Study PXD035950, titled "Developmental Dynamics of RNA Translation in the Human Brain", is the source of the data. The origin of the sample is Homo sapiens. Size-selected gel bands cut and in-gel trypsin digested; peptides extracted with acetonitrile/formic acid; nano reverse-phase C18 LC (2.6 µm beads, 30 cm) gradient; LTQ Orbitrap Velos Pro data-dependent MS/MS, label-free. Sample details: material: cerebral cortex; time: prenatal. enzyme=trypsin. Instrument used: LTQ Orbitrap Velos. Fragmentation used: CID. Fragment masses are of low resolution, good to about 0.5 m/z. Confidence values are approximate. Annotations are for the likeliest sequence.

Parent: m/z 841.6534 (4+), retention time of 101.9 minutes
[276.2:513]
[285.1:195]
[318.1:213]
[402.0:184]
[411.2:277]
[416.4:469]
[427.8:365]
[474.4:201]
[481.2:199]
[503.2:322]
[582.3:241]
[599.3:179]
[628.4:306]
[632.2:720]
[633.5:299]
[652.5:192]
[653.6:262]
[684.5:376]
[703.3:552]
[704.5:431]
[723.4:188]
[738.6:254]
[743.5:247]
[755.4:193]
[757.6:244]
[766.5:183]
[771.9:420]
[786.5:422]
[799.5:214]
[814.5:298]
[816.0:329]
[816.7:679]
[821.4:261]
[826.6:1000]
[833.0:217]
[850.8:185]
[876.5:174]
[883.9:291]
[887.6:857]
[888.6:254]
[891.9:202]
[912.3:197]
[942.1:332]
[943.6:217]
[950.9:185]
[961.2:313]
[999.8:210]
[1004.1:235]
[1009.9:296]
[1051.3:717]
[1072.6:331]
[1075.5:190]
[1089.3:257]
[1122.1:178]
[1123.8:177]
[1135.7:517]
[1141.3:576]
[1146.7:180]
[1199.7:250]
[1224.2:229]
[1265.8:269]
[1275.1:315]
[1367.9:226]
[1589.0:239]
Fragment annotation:
ion	m/z
y7	757.6
y24^2	1275.1
b6	703.3
b14	1589.0
b19^2	1075.5
y15-H2O^2	766.5
y24-H2O^2	1265.8
b7-NH3	799.5
a3	318.1
Sequences that fit:
* DDDWGNIKIKNGMTLLM(ox)MGSADALPEEPSAK [0.25]
* DDDWGNIKIKNGMTLLMM(ox)GSADALPEEPSAK [0.20]
* DDDWGNIKIKNGM(ox)TLLMMGSADALPEEPSAK [0.10]
* other [0.45]
The site of the modification is ambiguous.